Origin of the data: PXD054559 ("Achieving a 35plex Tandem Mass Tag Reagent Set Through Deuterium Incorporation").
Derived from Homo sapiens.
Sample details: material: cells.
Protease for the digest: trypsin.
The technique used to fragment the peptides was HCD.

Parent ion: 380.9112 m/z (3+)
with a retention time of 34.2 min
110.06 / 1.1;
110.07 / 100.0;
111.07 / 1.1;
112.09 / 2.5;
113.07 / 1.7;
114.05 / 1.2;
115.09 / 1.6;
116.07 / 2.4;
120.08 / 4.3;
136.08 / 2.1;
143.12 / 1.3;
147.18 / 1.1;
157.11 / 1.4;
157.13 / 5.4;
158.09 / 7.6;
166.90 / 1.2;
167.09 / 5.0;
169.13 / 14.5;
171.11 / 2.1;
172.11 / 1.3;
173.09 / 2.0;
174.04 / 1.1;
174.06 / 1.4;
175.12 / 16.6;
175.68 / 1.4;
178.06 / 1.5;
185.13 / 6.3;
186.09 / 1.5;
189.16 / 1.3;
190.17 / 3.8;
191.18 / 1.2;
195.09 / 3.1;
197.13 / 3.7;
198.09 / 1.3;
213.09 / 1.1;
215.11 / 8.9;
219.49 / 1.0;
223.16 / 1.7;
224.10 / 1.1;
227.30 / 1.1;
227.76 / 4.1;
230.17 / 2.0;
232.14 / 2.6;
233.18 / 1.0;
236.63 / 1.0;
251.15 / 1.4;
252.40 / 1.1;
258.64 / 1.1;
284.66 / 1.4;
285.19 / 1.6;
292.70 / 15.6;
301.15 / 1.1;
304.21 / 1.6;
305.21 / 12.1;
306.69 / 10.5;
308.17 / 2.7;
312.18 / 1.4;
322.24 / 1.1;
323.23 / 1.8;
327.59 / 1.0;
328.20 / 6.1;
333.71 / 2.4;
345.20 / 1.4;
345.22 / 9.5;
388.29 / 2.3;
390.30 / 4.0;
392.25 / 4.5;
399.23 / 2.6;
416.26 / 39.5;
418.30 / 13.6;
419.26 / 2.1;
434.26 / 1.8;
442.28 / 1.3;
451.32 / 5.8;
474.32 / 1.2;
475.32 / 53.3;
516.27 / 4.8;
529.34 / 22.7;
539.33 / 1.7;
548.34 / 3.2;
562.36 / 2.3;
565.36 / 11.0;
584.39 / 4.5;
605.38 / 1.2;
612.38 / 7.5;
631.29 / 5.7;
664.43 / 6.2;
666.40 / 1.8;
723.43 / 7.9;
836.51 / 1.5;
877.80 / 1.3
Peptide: [+304.2071]-LGHLALGR
Match probability: 0.99
Elemental formula: C45[13C]7H90N14[15N]2O12
Error: +1.6 ppm
Intensity explained: 70%
Bond coverage: 7 of 7
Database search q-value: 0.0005
Protein: E3 ubiquitin-protein ligase NEURL1B (NEURL1B, A8MQ27)
Location: 238-245
Taxon: Homo sapiens
Measured neutral mass: 1139.712 Da
Residues the ladder does not order: none
Peak identities:
ion	m/z
y1 +R	175.12
y2 +G	232.14
y3 +L	345.22
y4 +A	416.26
y5 +L	529.34
y6 +H	666.40
y6++	333.71
y7 +G	723.43
b1 +[+304.2071]-L	418.30
b2 +G	475.32
b3 +H	612.38
b3++	306.69
y1-H2O	157.11
y1-NH3	158.09
y2-NH3	215.11
y3-NH3	328.20
y4-NH3	399.23
a1	390.30
a3	584.39
internal LG-CO	143.12
internal LA-CO	157.13
internal GH-CO	167.09
internal LG	171.11
internal LA	185.13
internal GH	195.09
internal HL-CO	223.16
internal HL	251.15
internal GHL	308.17
Imm-H	110.07
Imm-R-NH3	112.09
whole tag	305.21